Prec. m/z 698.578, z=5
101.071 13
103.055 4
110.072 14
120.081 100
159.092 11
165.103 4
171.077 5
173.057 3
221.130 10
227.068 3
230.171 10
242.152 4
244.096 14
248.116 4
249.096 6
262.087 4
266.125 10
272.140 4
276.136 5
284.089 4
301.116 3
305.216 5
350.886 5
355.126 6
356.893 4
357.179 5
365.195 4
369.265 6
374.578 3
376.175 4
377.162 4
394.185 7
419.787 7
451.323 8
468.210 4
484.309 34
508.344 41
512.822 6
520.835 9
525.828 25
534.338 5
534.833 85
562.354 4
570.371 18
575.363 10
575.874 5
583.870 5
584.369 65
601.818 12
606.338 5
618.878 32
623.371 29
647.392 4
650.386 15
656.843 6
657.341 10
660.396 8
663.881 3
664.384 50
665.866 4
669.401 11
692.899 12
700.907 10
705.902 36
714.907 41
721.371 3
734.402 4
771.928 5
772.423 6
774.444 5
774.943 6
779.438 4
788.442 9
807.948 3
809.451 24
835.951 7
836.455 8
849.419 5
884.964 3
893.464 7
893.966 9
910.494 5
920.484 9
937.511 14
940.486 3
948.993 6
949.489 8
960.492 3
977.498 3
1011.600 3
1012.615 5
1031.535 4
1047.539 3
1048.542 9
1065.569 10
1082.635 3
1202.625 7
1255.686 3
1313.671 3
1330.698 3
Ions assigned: 451.323 y1; 508.344 y2; 623.371 y3; 809.451 y4; 937.511 y5; 1065.569 y6; 1202.625 y7; 601.818 y7++; 1330.698 y8; 771.928 y10++; 835.951 y12++; 893.464 y13++; 721.371 y16+++; 369.265 b1++; 419.787 b2++; 484.309 b3++; 534.833 b4++; 584.369 b5++; 664.384 b6++; 714.907 b7++; 788.442 b8++; 606.338 y3-NH3; 920.484 y5-NH3; 1048.542 y6-NH3; 1313.671 y8-NH3; 656.843 y8-H2O++; 657.341 y8-NH3++; 948.993 y14-NH3++; 525.828 b4-H2O++; 575.363 b5-H2O++; 705.902 b7-H2O++; 779.438 b8-H2O++; 173.057 int. DG; 242.152 int. GAL; 244.096 int. QD; 262.087 int. C(+57.02)T; 266.125 int. QH; 276.136 int. FQ; 301.116 int. QDG; 357.179 int. DGAL; 365.195 int. VQH; 394.185 int. QHQ; 101.071 immonium Q; 110.072 immonium H; 120.081 immonium F; 159.092 immonium W; 305.216 whole tag; 772.423 y10++ iso1; 836.455 y12++ iso1; 893.966 y13++ iso1; 949.489 y14-NH3++ iso1
Suggested sequence: (+304.21)-K(+304.21)TETVC(+57.02)TFQDGALVQHQQWDGK(+304.21) 99%
Cleavages seen: 19 of 21; Taxon: Mus musculus; Stretches of unproven order: G11-A12, L13-V14

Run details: Sampled organism(s): Mus musculus. Sample conditions: material: medial prefrontal cortex. The proteins had been digested by trypsin. Which instrument? Orbitrap Fusion Lumos.